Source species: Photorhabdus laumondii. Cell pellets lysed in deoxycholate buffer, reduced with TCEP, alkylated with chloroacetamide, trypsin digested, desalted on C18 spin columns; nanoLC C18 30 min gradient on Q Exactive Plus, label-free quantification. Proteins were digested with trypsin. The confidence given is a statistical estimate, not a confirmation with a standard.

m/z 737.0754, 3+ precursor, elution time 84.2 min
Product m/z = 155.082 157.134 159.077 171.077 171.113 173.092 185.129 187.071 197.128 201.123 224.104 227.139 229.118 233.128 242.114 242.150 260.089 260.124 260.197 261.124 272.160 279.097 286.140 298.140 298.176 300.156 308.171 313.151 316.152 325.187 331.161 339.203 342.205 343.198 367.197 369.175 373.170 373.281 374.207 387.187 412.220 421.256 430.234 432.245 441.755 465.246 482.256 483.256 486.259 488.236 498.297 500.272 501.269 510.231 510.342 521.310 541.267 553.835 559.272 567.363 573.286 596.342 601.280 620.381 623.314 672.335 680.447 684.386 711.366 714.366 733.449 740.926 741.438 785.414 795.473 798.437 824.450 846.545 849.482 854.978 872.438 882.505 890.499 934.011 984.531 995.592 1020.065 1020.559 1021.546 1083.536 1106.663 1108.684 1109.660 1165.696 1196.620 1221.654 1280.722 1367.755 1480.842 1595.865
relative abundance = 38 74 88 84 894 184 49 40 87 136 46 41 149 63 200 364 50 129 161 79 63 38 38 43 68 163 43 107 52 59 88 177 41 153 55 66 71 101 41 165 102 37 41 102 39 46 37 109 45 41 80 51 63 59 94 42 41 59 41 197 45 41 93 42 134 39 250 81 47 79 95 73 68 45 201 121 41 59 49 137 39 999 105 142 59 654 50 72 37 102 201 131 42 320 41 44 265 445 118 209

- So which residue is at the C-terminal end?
  Lysine (K).

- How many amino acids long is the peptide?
  Number of residues: 22.

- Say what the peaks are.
  y2 260.197; y3 373.281; y4 510.342; y5 567.363; y6 680.447; y7 795.473; y8 882.505; y8++ 441.755; y9 995.592; y9++ 498.297; y10 1108.684; y11 1165.696; y12 1280.722; y13 1367.755; y13++ 684.386; y14 1480.842; y14++ 740.926; y15 1595.865; y15++ 798.437; y16++ 854.978; y17++ 890.499; y18++ 934.011; y19++ 984.531; y20++ 1020.065; b2 171.113; b3 242.150; b4 343.198; b5 430.234; b6 501.269; b4-H2O 325.187; b5-H2O 412.220; b6-H2O 483.256; b7-H2O 596.342; b8-H2O 711.366; b9-H2O 824.450; b12-H2O 1083.536; b13-H2O 1196.620; AT-H2O internal 155.082; LA-CO internal 157.134; SA internal 159.077; AT internal 173.092; LA internal 185.129; LS internal 201.123; ID internal 229.118; ATS-H2O internal 242.114; SDG internal 260.089; ATS internal 260.124; SAI internal 272.160; DGL internal 286.140; DLS-H2O internal 298.140; AID internal 300.156; LGH internal 308.171; DLS internal 316.152; ATSA internal 331.161; IDL internal 342.205; LSDG internal 373.170; SAID internal 387.187; LGHI internal 421.256; y14++ M+1 741.438; y20++ M+1 1020.559

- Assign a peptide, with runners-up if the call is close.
  GLATSAIDLSDGLISDLGHILK
Est. probability: 99%

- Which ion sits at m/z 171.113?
  The ion b2 accounts for m/z 171.113: the first 2 residues (GL), charge 1+.

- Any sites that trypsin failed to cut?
  Zero missed sites.

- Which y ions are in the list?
  y2, y3, y4, y5, y6, y7, y8, y9, y10, y11, y12, y13, y14, y15, y16, y17, y18, y19 and y20.